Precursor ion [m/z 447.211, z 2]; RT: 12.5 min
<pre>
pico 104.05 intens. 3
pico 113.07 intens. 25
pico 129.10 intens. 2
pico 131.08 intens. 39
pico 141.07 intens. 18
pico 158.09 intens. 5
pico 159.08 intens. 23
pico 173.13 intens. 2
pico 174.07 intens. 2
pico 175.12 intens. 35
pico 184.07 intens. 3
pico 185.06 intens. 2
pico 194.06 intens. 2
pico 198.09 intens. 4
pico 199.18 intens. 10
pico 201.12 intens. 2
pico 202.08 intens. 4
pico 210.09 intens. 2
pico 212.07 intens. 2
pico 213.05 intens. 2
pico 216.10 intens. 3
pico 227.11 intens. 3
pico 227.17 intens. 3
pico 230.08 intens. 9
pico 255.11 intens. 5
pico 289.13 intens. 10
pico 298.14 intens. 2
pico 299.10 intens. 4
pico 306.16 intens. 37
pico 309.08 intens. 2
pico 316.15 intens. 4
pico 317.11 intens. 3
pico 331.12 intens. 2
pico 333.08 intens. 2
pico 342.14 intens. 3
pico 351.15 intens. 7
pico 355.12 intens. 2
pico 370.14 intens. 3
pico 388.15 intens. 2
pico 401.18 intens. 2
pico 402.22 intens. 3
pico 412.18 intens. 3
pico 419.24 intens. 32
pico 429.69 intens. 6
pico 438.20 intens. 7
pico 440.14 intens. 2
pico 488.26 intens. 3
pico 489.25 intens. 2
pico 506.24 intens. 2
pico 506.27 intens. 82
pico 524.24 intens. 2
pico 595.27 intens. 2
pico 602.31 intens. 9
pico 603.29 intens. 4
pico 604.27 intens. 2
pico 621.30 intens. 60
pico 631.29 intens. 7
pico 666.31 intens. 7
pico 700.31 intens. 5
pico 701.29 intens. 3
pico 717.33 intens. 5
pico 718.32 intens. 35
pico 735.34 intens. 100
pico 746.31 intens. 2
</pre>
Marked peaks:
175.12: y1
306.16: y2
419.24: y3
506.27: y4
621.30: y5
735.34: y6
159.08: b2
388.15: b4
158.09: y1-17
289.13: y2-17
402.22: y3-17
488.26: y4-18
489.25: y4-17
603.29: y5-18
604.27: y5-17
717.33: y6-18
718.32: y6-17
141.07: b2-18
255.11: b3-18
370.14: b4-18
701.29: b7-18
131.08: a2
438.20: precursor-18^2
173.13: internal SL-28
198.09: internal TN-18
201.12: internal SL
202.08: internal ND-28
216.10: internal TN
230.08: internal ND
298.14: internal DSL-18
299.10: internal NDS-18
316.15: internal DSL
317.11: internal NDS
331.12: internal TND
104.05: imm. M
Match: GTNDSLMR
Estimated probability: 99%
Calculated monoisotopic mass: 892.4073 Da; Bonds covered: 6 of 7; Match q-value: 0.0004; Species: Homo sapiens; Order not fixed by the main ion series: G1-T2

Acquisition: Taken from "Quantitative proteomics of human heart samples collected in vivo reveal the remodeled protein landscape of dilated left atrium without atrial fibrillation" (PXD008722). Derived from Homo sapiens. Experimental condition: material: right atrium biopsy; clinical group: mitral valve regurgitation; fraction: 11. Digested with trypsin. The instrument was Q Exactive, and the fragmentation method was HCD.